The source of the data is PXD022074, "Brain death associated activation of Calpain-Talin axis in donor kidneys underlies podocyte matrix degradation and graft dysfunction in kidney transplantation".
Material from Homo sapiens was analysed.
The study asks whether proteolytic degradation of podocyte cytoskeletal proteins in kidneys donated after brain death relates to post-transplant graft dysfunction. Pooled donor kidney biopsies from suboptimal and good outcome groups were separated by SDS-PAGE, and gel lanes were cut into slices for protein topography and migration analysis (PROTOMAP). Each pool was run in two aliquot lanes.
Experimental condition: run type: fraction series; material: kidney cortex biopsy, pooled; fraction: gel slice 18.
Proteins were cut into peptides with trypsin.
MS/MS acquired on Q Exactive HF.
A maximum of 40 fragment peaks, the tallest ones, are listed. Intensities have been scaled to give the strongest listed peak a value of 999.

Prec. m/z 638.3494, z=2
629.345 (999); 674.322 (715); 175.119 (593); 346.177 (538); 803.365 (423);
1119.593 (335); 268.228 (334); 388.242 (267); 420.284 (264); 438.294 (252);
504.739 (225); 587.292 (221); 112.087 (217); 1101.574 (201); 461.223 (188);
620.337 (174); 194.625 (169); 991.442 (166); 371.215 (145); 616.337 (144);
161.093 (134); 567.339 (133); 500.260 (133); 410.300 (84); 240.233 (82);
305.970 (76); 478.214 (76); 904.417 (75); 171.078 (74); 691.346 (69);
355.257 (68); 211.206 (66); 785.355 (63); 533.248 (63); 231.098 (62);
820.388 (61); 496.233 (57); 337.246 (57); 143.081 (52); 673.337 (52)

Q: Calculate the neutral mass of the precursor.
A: 1274.684 Da, the result of (m/z minus 1.00728) times 2.

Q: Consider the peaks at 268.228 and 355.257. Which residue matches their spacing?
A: They sit 87.029 apart, and that matches serine (S) (residue mass 87.032).

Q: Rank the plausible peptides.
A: (+210.20)-GSTESSEGRR [probable]

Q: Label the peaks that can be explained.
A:
175.119 → y1 +R
388.242 → y3 +GR
691.346 → y6 +SSE
346.177 → y6²⁺
820.388 → y7 +E
461.223 → y8²⁺ +T
504.739 → y9²⁺ +S
268.228 → b1 +(+210.20)-G
355.257 → b2 +S
1101.574 → b9
371.215 → y3-NH3
500.260 → y4-NH3
587.292 → y5-NH3
673.337 → y6-H2O
674.322 → y6-NH3
803.365 → y7-NH3
904.417 → y8-NH3
991.442 → y9-NH3
496.233 → y9-NH3²⁺
337.246 → b2-H2O
438.294 → b3-H2O
567.339 → b4-H2O
240.233 → a1
629.345 → prec-H2O²⁺
231.098 → internal-TE
112.087 → Imm-R-NH3

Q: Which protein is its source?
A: MICOS complex subunit MIC25 (CHCHD6, Q9BRQ6), residues 2 to 11.

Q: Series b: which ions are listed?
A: b1, b2 and b9.